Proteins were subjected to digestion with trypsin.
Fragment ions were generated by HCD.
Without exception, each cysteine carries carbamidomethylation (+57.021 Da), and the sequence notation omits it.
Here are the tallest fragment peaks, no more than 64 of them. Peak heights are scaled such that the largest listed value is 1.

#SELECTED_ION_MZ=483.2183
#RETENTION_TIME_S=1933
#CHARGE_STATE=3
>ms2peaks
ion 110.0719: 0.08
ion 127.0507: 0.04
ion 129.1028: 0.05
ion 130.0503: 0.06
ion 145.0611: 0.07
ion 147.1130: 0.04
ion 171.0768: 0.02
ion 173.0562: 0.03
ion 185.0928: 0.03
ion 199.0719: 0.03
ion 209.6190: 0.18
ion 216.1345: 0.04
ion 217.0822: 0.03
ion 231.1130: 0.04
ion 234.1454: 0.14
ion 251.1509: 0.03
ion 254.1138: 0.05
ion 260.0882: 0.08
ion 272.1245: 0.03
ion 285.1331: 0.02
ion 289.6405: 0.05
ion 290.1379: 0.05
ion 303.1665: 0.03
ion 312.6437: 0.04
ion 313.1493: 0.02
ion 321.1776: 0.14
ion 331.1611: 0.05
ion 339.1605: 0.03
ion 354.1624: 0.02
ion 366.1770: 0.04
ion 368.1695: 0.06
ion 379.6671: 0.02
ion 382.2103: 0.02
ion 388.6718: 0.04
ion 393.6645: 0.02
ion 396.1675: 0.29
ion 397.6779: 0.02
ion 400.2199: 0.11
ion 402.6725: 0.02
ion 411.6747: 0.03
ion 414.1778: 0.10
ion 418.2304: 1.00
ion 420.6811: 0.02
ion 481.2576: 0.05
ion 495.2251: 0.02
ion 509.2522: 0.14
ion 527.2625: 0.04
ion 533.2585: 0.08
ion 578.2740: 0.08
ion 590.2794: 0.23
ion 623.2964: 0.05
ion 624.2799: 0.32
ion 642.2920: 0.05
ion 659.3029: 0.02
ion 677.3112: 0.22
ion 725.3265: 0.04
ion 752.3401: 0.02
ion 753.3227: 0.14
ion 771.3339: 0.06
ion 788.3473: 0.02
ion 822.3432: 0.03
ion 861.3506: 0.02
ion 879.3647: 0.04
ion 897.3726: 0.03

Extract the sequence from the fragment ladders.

The neutral mass of the precursor (m/z 483.2183, 3+) is 1446.633 Da.

y-ion series, C-terminus onward, starting at 19.018 (water plus a proton):
y1 147.1130: +128.0952 = K
y2 234.1454: +87.0324 = S
y3 321.1776: +87.0322 = S
y4 418.2304: +97.0528 = P
y5 533.2585: +115.0281 = D
y6 590.2794: +57.0209 = G
y7 677.3112: +87.0318 = S
Last y ion to whole peptide (MH+): 770.33 = residues not identified by this step

Stepping through the b ions from the N-terminus, beginning from a proton (1.007):
b? 414.1778: +413.1705 = residues not identified by this step
b? 527.2625: +113.0847 = L/I
b? 642.2920: +115.0295 = a gap consistent with D
b? 771.3339: +129.0419 = E

Sequence with mass gaps: <413.1705>L<115.0295>ESGDPSSK. Mass does not tell L from I, so L stands for either.

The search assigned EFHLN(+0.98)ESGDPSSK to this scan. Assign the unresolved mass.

413.1705: EFH, 413.170 by calculation
115.0295: N(+0.98), 115.027 by calculation
Calculated mass 1446.626 Da; observed 1446.633 Da.

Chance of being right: 99%
Peak assignments: y4 418.2304; b5-18 624.2799; b3-18 396.1675; y6 590.2794; y7 677.3112; y4^2 209.6190; y2 234.1454; y3 321.1776; b4-18 509.2522; b6-18 753.3227; y4-18 400.2199; b3 414.1778; y5 533.2585; immonium H 110.0719; internal SGD 260.0882; internal SG 145.0611; b6 771.3339; internal PSS-18 254.1138; b5 642.2920; y1-18 129.1028; y2-18 216.1345; y1 147.1130; b4 527.2625; b5-18^2 312.6437; internal SG-18 127.0507; internal HLN(+0.98) 366.1770; internal GD 173.0562; y7^2 339.1605; internal PS 185.0928; internal HL 251.1509; internal ES-18 199.0719; internal PSS 272.1245; y3-18 303.1665; internal ES 217.0822; b8-18 897.3726; internal FH 285.1331; b7-18^2 420.6811; y7-18 659.3029; y8-18 788.3473